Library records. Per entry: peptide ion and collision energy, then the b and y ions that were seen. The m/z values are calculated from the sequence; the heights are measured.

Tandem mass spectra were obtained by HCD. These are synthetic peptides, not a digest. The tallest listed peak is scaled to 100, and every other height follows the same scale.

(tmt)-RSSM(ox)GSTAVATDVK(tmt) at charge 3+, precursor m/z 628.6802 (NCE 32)
238.176	1	y2 2+
346.213	5	y4 2+
376.276	51	y1
381.732	2	y5 2+
426.216	3	b6 2+
431.266	2	y6 2+
475.344	70	y2
476.740	17	b7 2+
512.258	79	b8 2+
561.792	100	b9 2+
590.371	54	y3
597.311	77	b10 2+
647.835	19	b11 2+
691.419	81	y4
705.348	48	b12 2+
754.882	8	b13 2+
762.456	95	y5
851.424	2	b6
861.524	19	y6
932.561	9	y7
952.472	4	b7
1023.509	14	b8
1033.609	3	y8
1122.578	7	b9
1193.615	6	b10

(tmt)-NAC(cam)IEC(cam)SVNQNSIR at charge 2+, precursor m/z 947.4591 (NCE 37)
175.119	68	y1
288.203	13	y2
344.213	100	b1
375.235	16	y3
415.250	53	b2
489.278	14	y4
539.259	2	y9 2+
575.281	90	b3
617.337	14	y5
688.365	40	b4
731.379	19	y6
817.408	50	b5
830.448	12	y7
917.480	20	y8
977.438	24	b6
1064.470	31	b7
1077.511	41	y9
1163.539	16	b8
1206.553	35	y10
1277.582	12	b9
1319.637	19	y11
1405.640	4	b10
1479.668	22	y12
1519.683	3	b11
1550.705	21	y13
1606.715	2	b12

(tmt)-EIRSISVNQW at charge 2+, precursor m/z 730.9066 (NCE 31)
205.097	14	y1
333.156	12	y2
359.213	13	b1
458.277	10	b6 2+
507.811	11	b7 2+
564.832	46	b8 2+
628.862	100	b9 2+
828.514	12	b5
915.546	6	b6
1014.615	22	b7
1102.600	30	y9
1128.657	58	b8
1256.716	8	b9

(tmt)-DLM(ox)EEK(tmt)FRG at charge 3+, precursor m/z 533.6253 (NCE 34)
232.140	7	y2
345.197	90	b1
368.737	83	y4 2+
379.209	10	y3
433.258	100	y5 2+
458.281	63	b2
497.780	27	y6 2+
571.297	7	y7 2+
605.317	17	b3
610.833	47	b6 2+
627.839	33	y8 2+
684.368	17	b7 2+
734.359	17	b4
863.402	7	b5

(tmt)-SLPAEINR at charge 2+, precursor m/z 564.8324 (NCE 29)
175.119	51	y1
289.162	5	y2
317.202	32	b1
402.246	59	y3
430.286	66	b2
598.376	17	b4
602.326	2	y5
699.378	80	y6
727.419	100	b5
812.462	24	y7
840.503	29	b6
954.546	32	b7

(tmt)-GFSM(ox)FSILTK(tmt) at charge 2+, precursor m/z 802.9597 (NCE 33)
287.192	39	b1
376.276	100	y1
434.260	48	b2
477.323	78	y2
521.292	31	b3
590.407	66	y3
668.328	13	b4
703.492	22	y4
790.524	34	y5
815.396	8	b5
902.428	8	b6
937.592	14	y6
1015.512	8	b7
1084.627	2	y7
1128.596	6	b8
1171.659	2	y8
1229.644	3	b9
1318.728	1	y9

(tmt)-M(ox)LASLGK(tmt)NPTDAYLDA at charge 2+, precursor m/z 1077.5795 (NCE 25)
377.206	12	b1
481.229	1	y4
490.290	9	b2
552.266	1	y5
561.327	10	b3
645.386	14	b8 2+
648.359	5	b4
744.436	8	b10 2+
761.443	9	b5
801.950	100	b11 2+
818.464	3	b6
837.468	24	b12 2+
865.394	10	y8
919.000	43	b13 2+
975.542	40	b14 2+
979.437	3	y9
1033.056	65	b15 2+
1175.722	5	b7
1289.765	7	b8
1393.716	6	y11
1506.800	1	y12
1593.832	2	y13

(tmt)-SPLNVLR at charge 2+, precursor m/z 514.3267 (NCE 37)
175.119	89	y1
288.203	6	y2
317.202	42	b1
356.229	2	y6 2+
387.271	4	y3
414.255	3	b2
501.314	5	y4
527.339	25	b3
614.398	6	y5
641.382	100	b4
711.451	60	y6
740.450	63	b5
853.534	23	b6

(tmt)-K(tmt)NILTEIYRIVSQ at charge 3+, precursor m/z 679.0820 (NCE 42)
147.076	25	y1
234.108	27	y2
294.218	22	b1 2+
351.239	100	b2 2+
407.781	74	b3 2+
464.323	47	b4 2+
514.847	26	b5 2+
579.368	100	b6 2+
587.428	10	b1
602.362	7	y5
635.910	51	b7 2+
701.471	12	b2
717.442	21	b8 2+
765.425	16	y6
814.555	9	b3
878.509	24	y7
927.639	5	b4
1007.552	20	y8
1108.600	43	y9
1221.684	25	y10
1448.811	7	y12

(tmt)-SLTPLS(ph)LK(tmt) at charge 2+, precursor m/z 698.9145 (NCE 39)
317.202	71	b1
376.276	95	y1
430.286	73	b2
489.360	36	y2
531.334	100	b3
741.471	9	b5